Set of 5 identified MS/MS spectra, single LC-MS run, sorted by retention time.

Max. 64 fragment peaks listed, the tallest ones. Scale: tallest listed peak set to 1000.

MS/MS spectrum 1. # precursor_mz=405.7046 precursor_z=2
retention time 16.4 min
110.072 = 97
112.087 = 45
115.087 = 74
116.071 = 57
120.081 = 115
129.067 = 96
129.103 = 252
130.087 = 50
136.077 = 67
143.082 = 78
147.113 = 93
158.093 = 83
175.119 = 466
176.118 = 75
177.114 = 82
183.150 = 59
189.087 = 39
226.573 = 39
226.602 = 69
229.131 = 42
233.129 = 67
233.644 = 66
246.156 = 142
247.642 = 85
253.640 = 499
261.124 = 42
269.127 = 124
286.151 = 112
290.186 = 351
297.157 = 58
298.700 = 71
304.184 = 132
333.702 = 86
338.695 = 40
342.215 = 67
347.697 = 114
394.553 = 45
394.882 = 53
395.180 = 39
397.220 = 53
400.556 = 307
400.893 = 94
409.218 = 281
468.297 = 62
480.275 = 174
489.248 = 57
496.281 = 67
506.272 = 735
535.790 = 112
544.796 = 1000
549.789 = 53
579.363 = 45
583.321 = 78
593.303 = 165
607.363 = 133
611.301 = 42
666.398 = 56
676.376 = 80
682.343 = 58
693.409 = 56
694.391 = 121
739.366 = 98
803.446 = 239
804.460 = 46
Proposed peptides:
1. AGADYSVK | 90%
Marked peaks:
110.072 = 97 (none)
112.087 = 45 (none)
115.087 = 74 (none)
116.071 = 57 (none)
120.081 = 115 (none)
129.067 = 96 (b2)
129.103 = 252 (y1-H2O)
130.087 = 50 (y1-NH3)
136.077 = 67 (Y immonium)
143.082 = 78 (none)
147.113 = 93 (y1)
158.093 = 83 (none)
175.119 = 466 (none)
176.118 = 75 (none)
177.114 = 82 (none)
183.150 = 59 (none)
189.087 = 39 (none)
226.573 = 39 (none)
226.602 = 69 (none)
229.131 = 42 (none)
233.129 = 67 (none)
233.644 = 66 (none)
246.156 = 142 (none)
247.642 = 85 (none)
253.640 = 499 (none)
261.124 = 42 (none)
269.127 = 124 (none)
286.151 = 112 (none)
290.186 = 351 (none)
297.157 = 58 (none)
298.700 = 71 (none)
304.184 = 132 (none)
333.702 = 86 (none)
338.695 = 40 (none)
342.215 = 67 (none)
347.697 = 114 (none)
394.553 = 45 (none)
394.882 = 53 (none)
395.180 = 39 (none)
397.220 = 53 (none)
400.556 = 307 (none)
400.893 = 94 (none)
409.218 = 281 (none)
468.297 = 62 (none)
480.275 = 174 (none)
489.248 = 57 (none)
496.281 = 67 (y4)
506.272 = 735 (none)
535.790 = 112 (none)
544.796 = 1000 (none)
549.789 = 53 (none)
579.363 = 45 (none)
583.321 = 78 (none)
593.303 = 165 (none)
607.363 = 133 (none)
611.301 = 42 (y5)
666.398 = 56 (none)
676.376 = 80 (none)
682.343 = 58 (y6)
693.409 = 56 (none)
694.391 = 121 (none)
739.366 = 98 (y7)
803.446 = 239 (none)
804.460 = 46 (none)

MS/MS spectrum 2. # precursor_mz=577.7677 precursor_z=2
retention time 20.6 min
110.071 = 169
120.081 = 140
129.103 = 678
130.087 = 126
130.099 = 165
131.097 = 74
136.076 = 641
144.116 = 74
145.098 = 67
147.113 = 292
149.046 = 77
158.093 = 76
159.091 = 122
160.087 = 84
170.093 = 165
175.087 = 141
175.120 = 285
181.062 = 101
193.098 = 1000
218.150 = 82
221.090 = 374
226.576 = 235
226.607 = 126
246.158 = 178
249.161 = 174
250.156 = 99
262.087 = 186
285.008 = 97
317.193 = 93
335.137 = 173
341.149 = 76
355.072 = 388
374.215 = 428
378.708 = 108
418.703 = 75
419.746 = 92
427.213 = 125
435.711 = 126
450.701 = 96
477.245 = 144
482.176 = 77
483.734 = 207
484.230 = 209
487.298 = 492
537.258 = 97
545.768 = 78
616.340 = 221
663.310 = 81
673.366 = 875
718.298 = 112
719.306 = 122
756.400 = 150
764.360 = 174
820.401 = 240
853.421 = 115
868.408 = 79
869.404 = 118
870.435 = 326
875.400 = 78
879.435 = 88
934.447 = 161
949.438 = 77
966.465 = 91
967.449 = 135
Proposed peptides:
1. GYNM[+15.9949]GELGAAR | 99%
Marked peaks:
110.071 = 169 (none)
120.081 = 140 (none)
129.103 = 678 (none)
130.087 = 126 (none)
130.099 = 165 (none)
131.097 = 74 (none)
136.076 = 641 (Y immonium)
144.116 = 74 (none)
145.098 = 67 (none)
147.113 = 292 (none)
149.046 = 77 (none)
158.093 = 76 (y1-NH3)
159.091 = 122 (none)
160.087 = 84 (none)
170.093 = 165 (none)
175.087 = 141 (none)
175.120 = 285 (y1)
181.062 = 101 (none)
193.098 = 1000 (a2)
218.150 = 82 (none)
221.090 = 374 (b2)
226.576 = 235 (none)
226.607 = 126 (none)
246.158 = 178 (y2)
249.161 = 174 (none)
250.156 = 99 (none)
262.087 = 186 (NM[+15.9949] internal)
285.008 = 97 (none)
317.193 = 93 (y3)
335.137 = 173 (b3)
341.149 = 76 (none)
355.072 = 388 (none)
374.215 = 428 (y4)
378.708 = 108 (none)
418.703 = 75 (none)
419.746 = 92 (none)
427.213 = 125 (none)
435.711 = 126 (none)
450.701 = 96 (none)
477.245 = 144 (none)
482.176 = 77 (b4)
483.734 = 207 (none)
484.230 = 209 (none)
487.298 = 492 (y5)
537.258 = 97 (none)
545.768 = 78 (parent-CH4SO²⁺)
616.340 = 221 (y6)
663.310 = 81 (none)
673.366 = 875 (y7)
718.298 = 112 (none)
719.306 = 122 (none)
756.400 = 150 (y8-CH4SO)
764.360 = 174 (none)
820.401 = 240 (y8)
853.421 = 115 (none)
868.408 = 79 (none)
869.404 = 118 (none)
870.435 = 326 (none)
875.400 = 78 (none)
879.435 = 88 (none)
934.447 = 161 (y9)
949.438 = 77 (none)
966.465 = 91 (none)
967.449 = 135 (none)

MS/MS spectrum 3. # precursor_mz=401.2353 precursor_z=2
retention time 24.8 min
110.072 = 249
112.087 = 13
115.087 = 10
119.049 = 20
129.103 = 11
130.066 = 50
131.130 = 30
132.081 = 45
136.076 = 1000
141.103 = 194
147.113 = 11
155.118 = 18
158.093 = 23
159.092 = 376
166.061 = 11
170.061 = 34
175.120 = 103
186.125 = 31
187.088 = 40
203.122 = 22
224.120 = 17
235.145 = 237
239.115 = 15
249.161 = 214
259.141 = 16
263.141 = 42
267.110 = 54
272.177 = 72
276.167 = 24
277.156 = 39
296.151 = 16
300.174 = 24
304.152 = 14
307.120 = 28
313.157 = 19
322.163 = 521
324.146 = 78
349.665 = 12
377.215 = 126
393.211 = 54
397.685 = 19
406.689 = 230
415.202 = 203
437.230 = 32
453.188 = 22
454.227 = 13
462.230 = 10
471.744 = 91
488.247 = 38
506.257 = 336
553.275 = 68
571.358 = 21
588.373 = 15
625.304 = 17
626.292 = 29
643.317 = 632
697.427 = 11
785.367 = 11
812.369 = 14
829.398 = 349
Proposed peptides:
1. VMVISPR | 90%
Marked peaks:
110.072 = 249 (none)
112.087 = 13 (R-NH3 immonium)
115.087 = 10 (none)
119.049 = 20 (none)
129.103 = 11 (none)
130.066 = 50 (none)
131.130 = 30 (none)
132.081 = 45 (none)
136.076 = 1000 (none)
141.103 = 194 (none)
147.113 = 11 (none)
155.118 = 18 (none)
158.093 = 23 (y1-NH3)
159.092 = 376 (none)
166.061 = 11 (none)
170.061 = 34 (none)
175.120 = 103 (y1)
186.125 = 31 (none)
187.088 = 40 (none)
203.122 = 22 (a2)
224.120 = 17 (none)
235.145 = 237 (none)
239.115 = 15 (none)
249.161 = 214 (none)
259.141 = 16 (none)
263.141 = 42 (none)
267.110 = 54 (none)
272.177 = 72 (y2)
276.167 = 24 (none)
277.156 = 39 (none)
296.151 = 16 (none)
300.174 = 24 (none)
304.152 = 14 (none)
307.120 = 28 (none)
313.157 = 19 (none)
322.163 = 521 (none)
324.146 = 78 (none)
349.665 = 12 (none)
377.215 = 126 (none)
393.211 = 54 (none)
397.685 = 19 (none)
406.689 = 230 (none)
415.202 = 203 (none)
437.230 = 32 (none)
453.188 = 22 (none)
454.227 = 13 (none)
462.230 = 10 (none)
471.744 = 91 (none)
488.247 = 38 (none)
506.257 = 336 (none)
553.275 = 68 (none)
571.358 = 21 (y5)
588.373 = 15 (none)
625.304 = 17 (none)
626.292 = 29 (none)
643.317 = 632 (none)
697.427 = 11 (none)
785.367 = 11 (none)
812.369 = 14 (none)
829.398 = 349 (none)
Likely interfering peptide: VYLWHETTR, 3+, precursor 402.21. Ions: b2 263.141, y2 276.167, y3 377.215, y4 506.257, y5 643.317, y6 829.398

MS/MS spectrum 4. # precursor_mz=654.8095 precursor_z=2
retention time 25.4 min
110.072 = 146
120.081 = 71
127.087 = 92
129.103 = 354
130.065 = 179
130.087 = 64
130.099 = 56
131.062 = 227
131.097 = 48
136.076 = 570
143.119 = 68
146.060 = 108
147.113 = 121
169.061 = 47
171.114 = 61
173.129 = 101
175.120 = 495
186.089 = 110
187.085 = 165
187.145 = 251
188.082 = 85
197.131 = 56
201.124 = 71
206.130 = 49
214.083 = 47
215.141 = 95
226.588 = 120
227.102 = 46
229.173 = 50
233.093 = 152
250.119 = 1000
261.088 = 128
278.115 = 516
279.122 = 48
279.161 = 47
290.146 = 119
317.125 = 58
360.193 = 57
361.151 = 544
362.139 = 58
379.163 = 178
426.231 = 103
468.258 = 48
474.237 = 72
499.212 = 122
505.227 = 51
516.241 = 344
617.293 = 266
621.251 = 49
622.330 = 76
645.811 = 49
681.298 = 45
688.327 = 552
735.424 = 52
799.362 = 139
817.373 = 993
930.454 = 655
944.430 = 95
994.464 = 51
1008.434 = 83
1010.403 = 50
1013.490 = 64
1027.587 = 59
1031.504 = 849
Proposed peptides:
1. NYTIEATPEDR | 99%
Marked peaks:
110.072 = 146 (none)
120.081 = 71 (none)
127.087 = 92 (none)
129.103 = 354 (none)
130.065 = 179 (none)
130.087 = 64 (none)
130.099 = 56 (none)
131.062 = 227 (none)
131.097 = 48 (none)
136.076 = 570 (Y immonium)
143.119 = 68 (none)
146.060 = 108 (none)
147.113 = 121 (none)
169.061 = 47 (none)
171.114 = 61 (none)
173.129 = 101 (none)
175.120 = 495 (y1)
186.089 = 110 (none)
187.085 = 165 (none)
187.145 = 251 (TI-CO internal)
188.082 = 85 (none)
197.131 = 56 (TI-H2O internal)
201.124 = 71 (none)
206.130 = 49 (none)
214.083 = 47 (none)
215.141 = 95 (TI internal)
226.588 = 120 (none)
227.102 = 46 (PE internal)
229.173 = 50 (none)
233.093 = 152 (none)
250.119 = 1000 (a2)
261.088 = 128 (b2-NH3)
278.115 = 516 (b2)
279.122 = 48 (none)
279.161 = 47 (none)
290.146 = 119 (y2)
317.125 = 58 (none)
360.193 = 57 (none)
361.151 = 544 (b3-H2O)
362.139 = 58 (b3-NH3)
379.163 = 178 (b3)
426.231 = 103 (none)
468.258 = 48 (none)
474.237 = 72 (b4-H2O)
499.212 = 122 (y4-NH3)
505.227 = 51 (none)
516.241 = 344 (y4)
617.293 = 266 (y5)
621.251 = 49 (none)
622.330 = 76 (none)
645.811 = 49 (parent-H2O²⁺)
681.298 = 45 (none)
688.327 = 552 (y6)
735.424 = 52 (none)
799.362 = 139 (y7-H2O)
817.373 = 993 (y7)
930.454 = 655 (y8)
944.430 = 95 (none)
994.464 = 51 (none)
1008.434 = 83 (none)
1010.403 = 50 (none)
1013.490 = 64 (y9-H2O)
1027.587 = 59 (none)
1031.504 = 849 (y9)

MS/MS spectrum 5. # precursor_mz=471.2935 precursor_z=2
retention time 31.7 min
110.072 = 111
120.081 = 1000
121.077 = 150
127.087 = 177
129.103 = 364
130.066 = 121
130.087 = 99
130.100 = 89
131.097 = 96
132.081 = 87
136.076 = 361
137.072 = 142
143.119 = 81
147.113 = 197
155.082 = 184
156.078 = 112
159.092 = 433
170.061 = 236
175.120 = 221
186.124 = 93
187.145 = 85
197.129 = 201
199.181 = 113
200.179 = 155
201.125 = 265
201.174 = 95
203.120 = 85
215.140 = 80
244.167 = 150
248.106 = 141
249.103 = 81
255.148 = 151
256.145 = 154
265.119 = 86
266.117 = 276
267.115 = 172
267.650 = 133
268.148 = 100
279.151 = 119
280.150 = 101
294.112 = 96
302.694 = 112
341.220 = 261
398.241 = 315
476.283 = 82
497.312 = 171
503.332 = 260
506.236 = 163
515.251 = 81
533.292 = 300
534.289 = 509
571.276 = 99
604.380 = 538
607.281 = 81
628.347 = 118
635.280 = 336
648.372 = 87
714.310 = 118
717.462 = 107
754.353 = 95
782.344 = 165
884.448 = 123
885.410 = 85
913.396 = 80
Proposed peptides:
1. [-17.0265]-QIITSLRK | 98%
Marked peaks:
110.072 = 111 (none)
120.081 = 1000 (none)
121.077 = 150 (none)
127.087 = 177 (none)
129.103 = 364 (y1-H2O)
130.066 = 121 (none)
130.087 = 99 (y1-NH3)
130.100 = 89 (none)
131.097 = 96 (none)
132.081 = 87 (none)
136.076 = 361 (none)
137.072 = 142 (none)
143.119 = 81 (none)
147.113 = 197 (y1)
155.082 = 184 (none)
156.078 = 112 (none)
159.092 = 433 (none)
170.061 = 236 (none)
175.120 = 221 (none)
186.124 = 93 (none)
187.145 = 85 (none)
197.129 = 201 (a2)
199.181 = 113 (none)
200.179 = 155 (none)
201.125 = 265 (none)
201.174 = 95 (none)
203.120 = 85 (none)
215.140 = 80 (none)
244.167 = 150 (none)
248.106 = 141 (none)
249.103 = 81 (none)
255.148 = 151 (none)
256.145 = 154 (none)
265.119 = 86 (none)
266.117 = 276 (none)
267.115 = 172 (none)
267.650 = 133 (none)
268.148 = 100 (none)
279.151 = 119 (none)
280.150 = 101 (none)
294.112 = 96 (none)
302.694 = 112 (y5²⁺)
341.220 = 261 (none)
398.241 = 315 (b7²⁺)
476.283 = 82 (none)
497.312 = 171 (none)
503.332 = 260 (y4)
506.236 = 163 (none)
515.251 = 81 (none)
533.292 = 300 (none)
534.289 = 509 (none)
571.276 = 99 (none)
604.380 = 538 (y5)
607.281 = 81 (none)
628.347 = 118 (none)
635.280 = 336 (none)
648.372 = 87 (none)
714.310 = 118 (none)
717.462 = 107 (y6)
754.353 = 95 (none)
782.344 = 165 (none)
884.448 = 123 (none)
885.410 = 85 (none)
913.396 = 80 (none)

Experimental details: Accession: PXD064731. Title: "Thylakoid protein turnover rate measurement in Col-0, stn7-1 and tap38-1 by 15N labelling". Organism of origin: Arabidopsis thaliana. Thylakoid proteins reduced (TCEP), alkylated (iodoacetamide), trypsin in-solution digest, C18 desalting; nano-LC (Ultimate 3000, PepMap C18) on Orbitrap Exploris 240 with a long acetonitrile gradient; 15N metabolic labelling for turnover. Recorded for this sample: strain: Col-0; genotype: wild type; treatment: 15N metabolic labelling. The proteins underwent trypsin digestion. Fragmentation was carried out by HCD, with Orbitrap Exploris 240 as the instrument.